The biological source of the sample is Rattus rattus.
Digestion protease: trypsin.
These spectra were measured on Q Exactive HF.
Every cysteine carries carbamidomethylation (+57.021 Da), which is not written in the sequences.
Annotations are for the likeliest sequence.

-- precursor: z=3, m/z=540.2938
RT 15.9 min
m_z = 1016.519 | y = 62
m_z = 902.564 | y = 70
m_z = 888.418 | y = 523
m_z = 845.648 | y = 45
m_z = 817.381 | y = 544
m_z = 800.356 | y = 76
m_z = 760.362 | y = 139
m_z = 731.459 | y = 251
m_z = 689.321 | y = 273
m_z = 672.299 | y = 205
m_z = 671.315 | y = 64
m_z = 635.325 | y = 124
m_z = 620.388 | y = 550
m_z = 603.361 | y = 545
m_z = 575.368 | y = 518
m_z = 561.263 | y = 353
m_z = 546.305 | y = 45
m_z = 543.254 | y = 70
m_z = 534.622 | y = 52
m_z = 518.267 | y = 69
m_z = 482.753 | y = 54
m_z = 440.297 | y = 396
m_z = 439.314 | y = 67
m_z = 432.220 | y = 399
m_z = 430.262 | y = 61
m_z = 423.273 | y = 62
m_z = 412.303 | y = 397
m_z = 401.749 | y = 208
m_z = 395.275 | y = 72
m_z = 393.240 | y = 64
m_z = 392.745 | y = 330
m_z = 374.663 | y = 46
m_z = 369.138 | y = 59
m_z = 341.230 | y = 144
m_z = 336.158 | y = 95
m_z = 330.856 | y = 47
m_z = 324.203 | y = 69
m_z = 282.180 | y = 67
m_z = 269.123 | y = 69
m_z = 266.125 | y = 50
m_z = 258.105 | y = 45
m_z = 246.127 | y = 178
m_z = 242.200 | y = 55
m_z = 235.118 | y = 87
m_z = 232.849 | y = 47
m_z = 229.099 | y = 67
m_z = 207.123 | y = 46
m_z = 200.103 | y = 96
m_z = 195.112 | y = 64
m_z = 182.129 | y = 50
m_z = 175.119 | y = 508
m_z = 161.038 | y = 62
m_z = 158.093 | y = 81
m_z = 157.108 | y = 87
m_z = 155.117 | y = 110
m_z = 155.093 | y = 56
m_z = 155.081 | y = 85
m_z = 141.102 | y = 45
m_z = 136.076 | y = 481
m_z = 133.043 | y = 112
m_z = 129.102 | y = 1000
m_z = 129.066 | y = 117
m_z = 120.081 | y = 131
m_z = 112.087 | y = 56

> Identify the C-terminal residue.
Arginine (R).

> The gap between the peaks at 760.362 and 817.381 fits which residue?
The gap is 57.019, which matches glycine (G), residue mass 57.021.

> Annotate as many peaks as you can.
* 175.119 = y1
* 432.220 = y4
* 561.263 = y5
* 689.321 = y6
* 760.362 = y7
* 817.381 = y8
* 888.418 = y9
* 1016.519 = y10
* 341.230 = b3
* 440.297 = b4
* 603.361 = b5
* 731.459 = b6
* 401.749 = b7 2+
* 430.262 = b8 2+
* 157.108 = y1-H2O
* 158.093 = y1-NH3
* 543.254 = y5-H2O
* 671.315 = y6-H2O
* 672.299 = y6-NH3
* 336.158 = y6-H2O 2+
* 800.356 = y8-NH3
* 324.203 = b3-NH3
* 423.273 = b4-NH3
* 392.745 = b7-H2O 2+
* 393.240 = b7-NH3 2+
* 242.200 = a2
* 412.303 = a4
* 575.368 = a5
* 534.622 = parent-NH3 3+
* 129.066 = int(AG)
* 200.103 = int(AQ)
* 112.087 = immonium R-NH3
* 136.076 = immonium Y

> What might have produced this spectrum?
RLAVYKAGAQEGAER [0.99]